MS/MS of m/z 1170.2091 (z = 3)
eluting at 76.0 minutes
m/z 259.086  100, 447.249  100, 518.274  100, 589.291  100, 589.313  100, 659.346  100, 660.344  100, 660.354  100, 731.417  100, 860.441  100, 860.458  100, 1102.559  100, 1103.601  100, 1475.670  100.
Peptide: EAPPT[+79.9663]PERPLAALSYASSDDEEELEAAAASGQR
ID confidence: possible
Measured neutral mass: 3507.605 Da
Fragment annotation: y5 518.274; y6 589.313; y7 660.344; b8-H3PO4 860.441; y11 1102.559; y14 1475.670

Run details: The sample was taken from Chlamydomonas reinhardtii. Digestion protease: trypsin. For these measurements the instrument was TripleTOF 5600.